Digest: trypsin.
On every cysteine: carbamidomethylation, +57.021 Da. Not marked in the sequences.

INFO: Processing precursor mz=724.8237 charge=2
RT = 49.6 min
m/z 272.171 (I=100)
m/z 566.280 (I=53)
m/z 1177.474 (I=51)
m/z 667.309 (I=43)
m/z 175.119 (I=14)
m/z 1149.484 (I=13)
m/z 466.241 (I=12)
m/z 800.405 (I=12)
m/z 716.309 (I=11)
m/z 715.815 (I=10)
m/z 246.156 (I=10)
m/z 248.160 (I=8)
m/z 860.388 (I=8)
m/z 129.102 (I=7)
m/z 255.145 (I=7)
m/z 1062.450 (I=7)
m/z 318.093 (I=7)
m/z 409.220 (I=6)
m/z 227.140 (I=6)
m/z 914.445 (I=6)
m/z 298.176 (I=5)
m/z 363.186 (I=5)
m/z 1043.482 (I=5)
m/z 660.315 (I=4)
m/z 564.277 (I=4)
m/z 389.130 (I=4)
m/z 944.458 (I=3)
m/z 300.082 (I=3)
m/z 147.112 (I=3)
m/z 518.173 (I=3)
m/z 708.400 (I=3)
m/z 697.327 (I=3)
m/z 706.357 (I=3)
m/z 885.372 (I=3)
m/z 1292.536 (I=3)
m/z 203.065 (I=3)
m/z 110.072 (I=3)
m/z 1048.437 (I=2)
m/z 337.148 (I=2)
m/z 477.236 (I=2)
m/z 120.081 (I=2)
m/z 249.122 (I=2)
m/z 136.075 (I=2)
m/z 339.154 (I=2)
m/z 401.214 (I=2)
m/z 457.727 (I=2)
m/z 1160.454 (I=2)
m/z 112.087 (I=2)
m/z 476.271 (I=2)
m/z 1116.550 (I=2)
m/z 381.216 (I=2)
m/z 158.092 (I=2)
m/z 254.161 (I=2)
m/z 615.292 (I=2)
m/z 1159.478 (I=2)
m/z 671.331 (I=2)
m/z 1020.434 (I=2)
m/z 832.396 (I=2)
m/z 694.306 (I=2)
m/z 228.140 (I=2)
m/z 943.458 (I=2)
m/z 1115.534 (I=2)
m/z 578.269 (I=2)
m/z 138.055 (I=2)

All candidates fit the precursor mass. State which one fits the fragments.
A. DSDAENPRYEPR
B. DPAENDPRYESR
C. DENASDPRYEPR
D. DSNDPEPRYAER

A, peptide DSDAENPRYEPR. How many b and y ions does each candidate match? 15 for A, 2 for B, 9 for C and 3 for D.

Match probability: 99%
Peak labels:
175.119  y1+
272.171  y2+
401.214  y3+
564.277  y4+
409.220  y6++
466.241  y7++
566.280  y9++
667.309  y11++
203.065  b2+
318.093  b3+
389.130  b4+
518.173  b5+
885.372  b8+
1048.437  b9+
1177.474  b10+
158.092  y1-NH3+
254.161  y2-H2O+
255.145  y2-NH3+
800.405  y6-NH3+
914.445  y7-NH3+
457.727  y7-NH3++
1043.482  y8-NH3+
300.082  b3-H2O+
1160.454  b10-NH3+
1020.434  a9+
1149.484  a10+
715.815  prec-H2O++
716.309  prec-NH3++
112.087  imm. R-NH3
136.075  imm. Y